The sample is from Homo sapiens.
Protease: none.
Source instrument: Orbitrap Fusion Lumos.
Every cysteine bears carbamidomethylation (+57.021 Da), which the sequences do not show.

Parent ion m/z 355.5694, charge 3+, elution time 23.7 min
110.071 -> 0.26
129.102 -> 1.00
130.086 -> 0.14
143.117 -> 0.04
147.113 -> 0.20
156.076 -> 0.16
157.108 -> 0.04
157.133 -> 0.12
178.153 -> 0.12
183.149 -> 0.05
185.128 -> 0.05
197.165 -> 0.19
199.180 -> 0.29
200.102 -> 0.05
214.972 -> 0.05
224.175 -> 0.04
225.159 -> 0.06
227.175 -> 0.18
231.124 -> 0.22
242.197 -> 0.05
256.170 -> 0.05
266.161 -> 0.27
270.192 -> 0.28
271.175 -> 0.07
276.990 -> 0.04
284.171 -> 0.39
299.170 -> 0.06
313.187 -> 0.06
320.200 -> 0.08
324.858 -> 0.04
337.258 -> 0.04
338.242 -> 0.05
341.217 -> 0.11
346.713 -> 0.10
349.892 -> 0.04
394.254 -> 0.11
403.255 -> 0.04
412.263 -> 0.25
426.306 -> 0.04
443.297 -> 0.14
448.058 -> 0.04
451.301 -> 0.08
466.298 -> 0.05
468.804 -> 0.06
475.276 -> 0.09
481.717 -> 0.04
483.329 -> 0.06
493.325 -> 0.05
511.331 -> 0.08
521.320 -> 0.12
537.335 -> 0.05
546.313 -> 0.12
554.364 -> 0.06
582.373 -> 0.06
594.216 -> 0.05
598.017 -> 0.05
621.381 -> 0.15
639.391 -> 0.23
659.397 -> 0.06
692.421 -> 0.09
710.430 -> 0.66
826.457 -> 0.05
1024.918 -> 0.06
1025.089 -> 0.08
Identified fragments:
110.071,imm(H)
129.102,y1-H2O
130.086,y1-NH3
147.113,y1
200.102,int(AGA)
224.175,b2-H2O
225.159,b2-NH3
256.170,y4++
266.161,y2-H2O
284.171,y2
299.170,int(AGAV)
313.187,int(LAGA)
320.200,y6++
337.258,b3-H2O
338.242,b3-NH3
349.892,precursor-NH3+++
394.254,y3-H2O
412.263,y3
426.306,b4
466.298,b5-NH3
468.804,y9++
483.329,b5
493.325,y4-H2O
511.331,y4
537.335,b6-NH3
554.364,b6
582.373,y5
639.391,y6
710.430,y7
Best hit: KLLAGAVKHK
Confidence: firm, 99%
PTMs: none | Molecular formula: C49H89N15O11 | Explained intensity: 57% | Bonds covered: 8 of 9 | Stretches of unproven order: none